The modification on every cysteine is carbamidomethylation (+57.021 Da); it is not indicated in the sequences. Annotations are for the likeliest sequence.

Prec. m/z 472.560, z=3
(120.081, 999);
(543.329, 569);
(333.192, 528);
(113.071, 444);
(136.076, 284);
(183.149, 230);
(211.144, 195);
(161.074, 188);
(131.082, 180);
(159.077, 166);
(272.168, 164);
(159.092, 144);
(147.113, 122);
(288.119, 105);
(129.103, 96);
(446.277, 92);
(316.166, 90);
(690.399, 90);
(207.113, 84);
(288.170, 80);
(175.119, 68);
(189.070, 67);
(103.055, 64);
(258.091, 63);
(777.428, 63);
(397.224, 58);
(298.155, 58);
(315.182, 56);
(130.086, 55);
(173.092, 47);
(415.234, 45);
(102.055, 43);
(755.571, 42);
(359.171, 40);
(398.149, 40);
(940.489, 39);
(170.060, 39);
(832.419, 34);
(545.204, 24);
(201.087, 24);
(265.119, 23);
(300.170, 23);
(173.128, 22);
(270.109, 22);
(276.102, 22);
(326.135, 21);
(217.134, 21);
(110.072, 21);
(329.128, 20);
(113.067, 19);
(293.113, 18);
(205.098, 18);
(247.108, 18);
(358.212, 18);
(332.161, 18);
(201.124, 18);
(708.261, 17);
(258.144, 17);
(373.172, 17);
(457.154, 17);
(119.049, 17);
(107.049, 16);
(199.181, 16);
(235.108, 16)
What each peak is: 147.11 -> y1, 333.19 -> y2, 446.28 -> y3, 543.33 -> y4, 272.17 -> y4 2+, 690.40 -> y5, 777.43 -> y6, 940.49 -> y7, 189.07 -> b2, 276.10 -> b3, 129.10 -> y1-H2O, 130.09 -> y1-NH3, 315.18 -> y2-H2O, 316.17 -> y2-NH3, 258.09 -> b3-H2O, 329.13 -> b4-H2O, 708.26 -> b7-H2O, 161.07 -> a2, 131.08 -> SA-CO internal, 159.08 -> SA internal, 173.09 -> AE-CO internal, 183.15 -> PI-CO internal, 201.09 -> AE internal, 207.11 -> SF-CO internal, 211.14 -> PI internal, 235.11 -> SF internal, 265.12 -> EY-CO internal, 270.11 -> SAE-H2O internal, 288.12 -> SAE internal, 293.11 -> EY internal, 300.17 -> IW internal, 332.16 -> SFP internal, 358.21 -> FPI internal, 397.22 -> PIW internal, 102.06 -> imm. E, 120.08 -> imm. F, 136.08 -> imm. Y, 159.09 -> imm. W
Putative peptide: GMSAEYSFPIWK
Assignment confidence: 99%
Modifications: none; Molecular formula: C67H94N14O18S; Share of listed intensity explained: 80%; Cleavages seen: 9 of 11; Precursor neutral mass: 1414.658 Da; Stretches of unproven order: G1-M2, A4-E5

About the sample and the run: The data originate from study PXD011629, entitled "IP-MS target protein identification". Sample conditions: material: SDS-PAGE gel band of immunoprecipitate; treatment: immunoprecipitation with monoclonal antibody; extract: antibody pull-down, in-gel digest. Protease used: trypsin. Fragmentation = HCD.